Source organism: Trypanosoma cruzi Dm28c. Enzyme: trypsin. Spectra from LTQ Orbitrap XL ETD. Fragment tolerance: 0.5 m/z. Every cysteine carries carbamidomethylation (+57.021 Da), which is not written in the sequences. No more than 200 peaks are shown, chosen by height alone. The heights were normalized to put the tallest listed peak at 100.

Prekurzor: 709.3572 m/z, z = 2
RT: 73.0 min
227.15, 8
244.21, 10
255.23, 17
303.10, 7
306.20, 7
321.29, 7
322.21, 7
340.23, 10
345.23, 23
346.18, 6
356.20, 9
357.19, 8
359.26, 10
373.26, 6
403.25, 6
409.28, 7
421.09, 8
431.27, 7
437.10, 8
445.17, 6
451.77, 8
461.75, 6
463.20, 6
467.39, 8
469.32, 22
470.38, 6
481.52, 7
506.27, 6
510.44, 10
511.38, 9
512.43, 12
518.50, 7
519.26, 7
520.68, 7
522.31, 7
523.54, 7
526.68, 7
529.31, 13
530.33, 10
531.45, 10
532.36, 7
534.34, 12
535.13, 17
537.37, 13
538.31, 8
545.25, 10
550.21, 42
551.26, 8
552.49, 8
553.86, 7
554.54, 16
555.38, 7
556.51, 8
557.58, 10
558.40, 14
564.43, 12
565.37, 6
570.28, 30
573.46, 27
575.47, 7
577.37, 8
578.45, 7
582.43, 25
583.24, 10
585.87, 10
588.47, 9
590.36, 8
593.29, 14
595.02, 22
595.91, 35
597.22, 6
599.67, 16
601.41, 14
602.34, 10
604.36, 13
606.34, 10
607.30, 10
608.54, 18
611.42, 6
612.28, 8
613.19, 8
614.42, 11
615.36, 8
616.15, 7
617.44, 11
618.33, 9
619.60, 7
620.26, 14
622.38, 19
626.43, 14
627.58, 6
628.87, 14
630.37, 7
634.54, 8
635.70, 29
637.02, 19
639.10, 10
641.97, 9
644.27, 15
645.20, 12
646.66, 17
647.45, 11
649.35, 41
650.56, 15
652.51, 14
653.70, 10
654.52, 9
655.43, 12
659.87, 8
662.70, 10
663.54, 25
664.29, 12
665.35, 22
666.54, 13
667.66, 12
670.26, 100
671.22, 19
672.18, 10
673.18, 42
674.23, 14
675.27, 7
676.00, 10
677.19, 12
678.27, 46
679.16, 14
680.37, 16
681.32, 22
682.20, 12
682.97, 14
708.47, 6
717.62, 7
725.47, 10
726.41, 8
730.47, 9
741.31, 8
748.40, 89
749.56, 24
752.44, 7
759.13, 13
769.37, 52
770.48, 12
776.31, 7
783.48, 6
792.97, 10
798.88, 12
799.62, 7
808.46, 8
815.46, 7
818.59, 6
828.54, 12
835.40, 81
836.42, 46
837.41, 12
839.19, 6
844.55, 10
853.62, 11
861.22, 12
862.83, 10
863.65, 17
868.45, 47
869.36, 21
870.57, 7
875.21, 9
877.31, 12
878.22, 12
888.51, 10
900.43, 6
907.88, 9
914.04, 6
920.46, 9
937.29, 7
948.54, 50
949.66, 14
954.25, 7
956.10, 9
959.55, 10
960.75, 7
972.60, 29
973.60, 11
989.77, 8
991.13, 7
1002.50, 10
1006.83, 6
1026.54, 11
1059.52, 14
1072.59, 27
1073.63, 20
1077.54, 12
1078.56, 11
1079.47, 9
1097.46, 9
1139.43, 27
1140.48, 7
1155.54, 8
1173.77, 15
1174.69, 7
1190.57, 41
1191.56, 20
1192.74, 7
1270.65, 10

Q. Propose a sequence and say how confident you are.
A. VMQPDVVVSALME
Confidence: 0.99

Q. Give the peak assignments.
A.
670.26 b6
748.40 y7
769.37 b7
868.45 b8
550.21 y5
649.35 y6
749.56 y7 isotope
869.36 b8 isotope
671.22 b6 isotope
1059.52 y10
770.48 b7 isotope
1026.54 b10
1270.65 b12
359.26 b3
551.26 y5 isotope
752.44 b7-NH3
463.20 y4
445.17 y4-H2O

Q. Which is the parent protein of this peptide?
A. Signal recognition particle receptor like protein (TCDM_02299, V5DNM6), residues 562 to 574.

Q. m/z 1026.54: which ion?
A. m/z 1026.54 = b10; the first 10 residues (VMQPDVVVSA), charge 1+.

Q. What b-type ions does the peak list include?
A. b3, b6, b7, b8, b10 and b12.